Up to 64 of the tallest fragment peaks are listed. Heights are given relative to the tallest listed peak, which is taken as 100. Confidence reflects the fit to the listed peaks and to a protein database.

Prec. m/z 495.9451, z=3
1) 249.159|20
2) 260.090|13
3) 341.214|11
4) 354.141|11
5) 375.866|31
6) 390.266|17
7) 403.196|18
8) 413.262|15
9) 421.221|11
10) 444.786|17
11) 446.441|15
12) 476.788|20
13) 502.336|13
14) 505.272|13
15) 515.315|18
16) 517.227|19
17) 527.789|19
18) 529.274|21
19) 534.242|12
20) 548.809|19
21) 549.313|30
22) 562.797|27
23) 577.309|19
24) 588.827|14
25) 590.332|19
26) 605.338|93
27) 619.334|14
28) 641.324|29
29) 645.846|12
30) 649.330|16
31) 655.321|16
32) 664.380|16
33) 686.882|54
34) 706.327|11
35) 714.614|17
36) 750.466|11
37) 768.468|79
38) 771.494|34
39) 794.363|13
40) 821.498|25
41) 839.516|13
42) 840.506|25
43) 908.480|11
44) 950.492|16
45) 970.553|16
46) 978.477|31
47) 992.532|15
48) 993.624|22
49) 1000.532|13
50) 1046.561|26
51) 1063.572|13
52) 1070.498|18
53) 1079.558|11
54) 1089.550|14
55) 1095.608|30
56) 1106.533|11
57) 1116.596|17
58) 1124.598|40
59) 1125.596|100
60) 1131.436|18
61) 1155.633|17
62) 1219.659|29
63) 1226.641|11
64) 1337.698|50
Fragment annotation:
y5: 515.315
y7 +PR: 768.468
y8 +A: 839.516
y9 +M: 970.553
y11²⁺ +S[-18.0106]G: 548.809
y12²⁺ +I: 605.338
y13²⁺ +Y: 686.882
y7-H2O: 750.466
y8-H2O: 821.498
y11-NH3: 1079.558
a2: 249.159
int(YIS[-18.0106]G): 403.196
Rank 1: IYIS[-18.0106]GMAPRPSLAK
P(correct): 85%
Intensity explained: 26%; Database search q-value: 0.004; Measured neutral mass: 1484.813 Da

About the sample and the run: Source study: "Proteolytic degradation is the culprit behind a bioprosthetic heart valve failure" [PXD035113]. The sample comes from Homo sapiens. The digesting enzyme was trypsin. Mass spectrometer used: maXis.